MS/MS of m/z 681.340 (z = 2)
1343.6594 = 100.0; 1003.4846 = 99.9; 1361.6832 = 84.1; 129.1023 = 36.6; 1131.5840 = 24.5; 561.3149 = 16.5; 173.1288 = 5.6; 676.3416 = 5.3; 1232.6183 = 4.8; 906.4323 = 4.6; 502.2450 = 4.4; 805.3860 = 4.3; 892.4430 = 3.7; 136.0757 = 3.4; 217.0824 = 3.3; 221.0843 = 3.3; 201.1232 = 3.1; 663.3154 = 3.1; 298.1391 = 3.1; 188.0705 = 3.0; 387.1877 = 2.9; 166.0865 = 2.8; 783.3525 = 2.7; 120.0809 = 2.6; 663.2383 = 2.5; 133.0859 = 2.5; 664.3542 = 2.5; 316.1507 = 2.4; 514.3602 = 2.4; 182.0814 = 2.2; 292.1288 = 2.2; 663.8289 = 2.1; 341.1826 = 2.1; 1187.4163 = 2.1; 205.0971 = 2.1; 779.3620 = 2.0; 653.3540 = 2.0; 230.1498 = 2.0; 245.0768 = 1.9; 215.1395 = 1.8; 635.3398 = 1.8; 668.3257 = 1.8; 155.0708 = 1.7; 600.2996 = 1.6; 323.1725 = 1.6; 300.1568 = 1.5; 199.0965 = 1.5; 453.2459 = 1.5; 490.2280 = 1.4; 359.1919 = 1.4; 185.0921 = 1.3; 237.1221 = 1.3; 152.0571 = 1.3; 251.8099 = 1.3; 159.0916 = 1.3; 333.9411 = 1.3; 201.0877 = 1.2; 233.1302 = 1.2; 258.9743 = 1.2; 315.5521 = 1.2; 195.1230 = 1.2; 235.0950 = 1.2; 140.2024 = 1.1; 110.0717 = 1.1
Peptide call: ETKPTEDLRSW, 99%
Calculated monoisotopic mass: 1360.6623 Da; Bond coverage: 9 of 10; Source protein: Protein naked cuticle homolog 1 (NKD1, Q969G9); Neutral mass: 1360.665 Da; Residues the ladder does not order: L8-R9
Peak identities:
* 159.0916 = Imm-W
* 205.0971 = y1
* 292.1288 = y2
* 341.1826 = b3-H2O
* 359.1919 = b3
* 502.2450 = y8++
* 561.3149 = y4
* 668.3257 = b6-H2O
* 676.3416 = y5
* 783.3525 = b7-H2O
* 805.3860 = y6
* 906.4323 = y7
* 1003.4846 = y8
* 1131.5840 = y9
* 1232.6183 = y10

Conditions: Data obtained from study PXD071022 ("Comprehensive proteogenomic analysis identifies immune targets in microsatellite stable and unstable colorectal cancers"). The biological material was derived from Homo sapiens. Recorded for this sample: material: primary tumor tissue (large intestine); clinical group: colorectal adenocarcinoma; extract: HLA class I peptides (W6/32 immunoprecipitation). Digestion enzyme: none used. The data come from Orbitrap Ascend.